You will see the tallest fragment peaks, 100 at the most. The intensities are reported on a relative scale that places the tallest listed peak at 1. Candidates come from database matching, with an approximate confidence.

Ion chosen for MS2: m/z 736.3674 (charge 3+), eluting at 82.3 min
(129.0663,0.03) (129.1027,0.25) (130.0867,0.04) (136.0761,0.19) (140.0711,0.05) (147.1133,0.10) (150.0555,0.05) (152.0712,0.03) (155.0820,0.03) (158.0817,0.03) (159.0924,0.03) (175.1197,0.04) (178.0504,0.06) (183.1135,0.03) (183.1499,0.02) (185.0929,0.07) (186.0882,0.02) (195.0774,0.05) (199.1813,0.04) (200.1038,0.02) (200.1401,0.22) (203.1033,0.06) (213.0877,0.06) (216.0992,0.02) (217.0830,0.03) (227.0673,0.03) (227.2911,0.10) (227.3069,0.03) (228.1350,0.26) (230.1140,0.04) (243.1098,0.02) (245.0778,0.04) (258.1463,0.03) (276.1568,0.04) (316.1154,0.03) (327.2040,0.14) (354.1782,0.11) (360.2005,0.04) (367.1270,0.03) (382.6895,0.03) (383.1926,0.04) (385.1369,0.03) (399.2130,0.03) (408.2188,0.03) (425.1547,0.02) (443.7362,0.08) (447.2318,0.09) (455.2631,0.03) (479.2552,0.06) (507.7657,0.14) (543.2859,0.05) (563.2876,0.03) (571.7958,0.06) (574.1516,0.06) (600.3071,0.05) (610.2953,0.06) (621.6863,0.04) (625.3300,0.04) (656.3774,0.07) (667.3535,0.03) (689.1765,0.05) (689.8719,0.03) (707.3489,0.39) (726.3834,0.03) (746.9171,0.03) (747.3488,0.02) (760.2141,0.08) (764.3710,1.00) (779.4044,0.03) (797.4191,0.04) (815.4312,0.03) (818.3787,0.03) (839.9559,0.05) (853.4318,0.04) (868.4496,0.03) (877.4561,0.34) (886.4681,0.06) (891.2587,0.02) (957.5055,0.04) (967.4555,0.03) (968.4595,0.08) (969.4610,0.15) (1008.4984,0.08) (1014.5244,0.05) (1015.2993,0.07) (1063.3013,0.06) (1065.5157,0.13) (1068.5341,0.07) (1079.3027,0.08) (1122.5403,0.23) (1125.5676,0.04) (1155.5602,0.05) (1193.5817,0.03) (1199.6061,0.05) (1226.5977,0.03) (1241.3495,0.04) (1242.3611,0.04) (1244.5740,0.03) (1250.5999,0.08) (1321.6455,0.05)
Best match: NLVQSTTAAAGAGGMLGPYSGGAR, probability 99%
Mods: none
Formula: C92H151N29O32S
Share of listed intensity explained: 59%
Backbone bonds with an ion: 17 of 23
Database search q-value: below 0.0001
Peak identities: y1 +R 175.1197 | y4 +GGA 360.2005 | y5 +S 447.2318 | y6 +Y 610.2953 | y7 +P 707.3489 | y7(2+) 354.1782 | y8 +G 764.3710 | y8(2+) 382.6895 | y9 +L 877.4561 | y10 +M 1008.4984 | y11 +G 1065.5157 | y12 +G 1122.5403 | y13 +A 1193.5817 | y14 +G 1250.5999 | y15 +A 1321.6455 | b2 +NL 228.1350 | b3 +V 327.2040 | b4 +Q 455.2631 | b8 815.4312 | b9 +A 886.4681 | b10 +A 957.5055 | b11 +G 1014.5244 | b14 +AGG 1199.6061 | y8-NH3 747.3488 | b6-H2O 625.3300 | b7-H2O 726.3834 | b8-H2O 797.4191 | b9-H2O 868.4496 | b12-NH3 1068.5341 | b13-NH3 1125.5676 | a2 200.1401 | int. AG 129.0663 | int. GP 155.0820 | int. TT-H2O 185.0929 | int. GAG 186.0882 | int. AAG 200.1038 | int. TT 203.1033 | int. QS 216.0992 | int. GAGG 243.1098 | Imm-Y 136.0761

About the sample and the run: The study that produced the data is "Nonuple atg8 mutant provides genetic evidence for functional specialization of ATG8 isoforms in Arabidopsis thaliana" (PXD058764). Source species: Arabidopsis thaliana. Sample conditions: strain: Col-0; material: seedlings, 7-day-old; extract: streptavidin pull-down of biotinylated proteins, on-bead trypsin digest. For digestion, trypsin was used. For these measurements the instrument was Orbitrap Exploris 480 and fragmentation was done by HCD.